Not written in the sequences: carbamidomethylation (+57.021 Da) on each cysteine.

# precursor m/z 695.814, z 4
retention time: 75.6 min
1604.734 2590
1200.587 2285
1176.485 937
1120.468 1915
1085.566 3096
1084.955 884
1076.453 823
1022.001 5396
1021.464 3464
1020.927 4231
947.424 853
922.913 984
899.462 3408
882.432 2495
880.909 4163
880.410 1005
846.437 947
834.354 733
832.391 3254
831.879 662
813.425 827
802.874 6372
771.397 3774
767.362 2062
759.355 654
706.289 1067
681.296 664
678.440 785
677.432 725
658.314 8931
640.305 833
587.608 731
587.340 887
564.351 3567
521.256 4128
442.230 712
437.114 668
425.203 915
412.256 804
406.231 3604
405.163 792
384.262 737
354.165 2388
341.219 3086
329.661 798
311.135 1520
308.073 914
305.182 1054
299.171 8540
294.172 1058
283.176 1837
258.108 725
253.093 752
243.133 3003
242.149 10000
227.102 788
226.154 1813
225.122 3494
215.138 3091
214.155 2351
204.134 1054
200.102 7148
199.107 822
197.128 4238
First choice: VAQLEAQCQEPCKDSVQIHDTTGK plus a potassium ion in place of a proton (+37.956 Da), site not determined, probability 0.90
Fragment assignments:
1604.734 2590 <unassigned>
1200.587 2285 <y(11)>
1176.485 937 <y(20)-NH3++>
1120.468 1915 <y(19)++>
1085.566 3096 <y(10)>
1084.955 884 <y(18)++>
1076.453 823 <y(18)-NH3++>
1022.001 5396 <unassigned>
1021.464 3464 <unassigned>
1020.927 4231 <y(17)++>
947.424 853 <unassigned>
922.913 984 <unassigned>
899.462 3408 <y(8)>
882.432 2495 <y(8)-NH3>
880.909 4163 <unassigned>
880.410 1005 <unassigned>
846.437 947 <unassigned>
834.354 733 <unassigned>
832.391 3254 <unassigned>
831.879 662 <unassigned>
813.425 827 <unassigned>
802.874 6372 <unassigned>
771.397 3774 <y(7)>
767.362 2062 <unassigned>
759.355 654 <unassigned>
706.289 1067 <unassigned>
681.296 664 <unassigned>
678.440 785 <unassigned>
677.432 725 <unassigned>
658.314 8931 <y(6)>
640.305 833 <y(6)-H2O>
587.608 731 <unassigned>
587.340 887 <unassigned>
564.351 3567 <unassigned>
521.256 4128 <y(5)>
442.230 712 <int AQLE>
437.114 668 <unassigned>
425.203 915 <unassigned>
412.256 804 <b(4)>
406.231 3604 <y(4)>
405.163 792 <unassigned>
384.262 737 <a(4)>
354.165 2388 <unassigned>
341.219 3086 <int VQI>
329.661 798 <y(6)++>
311.135 1520 <unassigned>
308.073 914 <unassigned>
305.182 1054 <y(3)>
299.171 8540 <b(3)>
294.172 1058 <unassigned>
283.176 1837 <unassigned>
258.108 725 <unassigned>
253.093 752 <unassigned>
243.133 3003 <unassigned>
242.149 10000 <unassigned>
227.102 788 <unassigned>
226.154 1813 <unassigned>
225.122 3494 <unassigned>
215.138 3091 <unassigned>
214.155 2351 <unassigned>
204.134 1054 <y(2)>
200.102 7148 <unassigned>
199.107 822 <unassigned>
197.128 4238 <unassigned>

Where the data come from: The proteins were cleaved with trypsin. MS/MS acquired on Q Exactive Plus.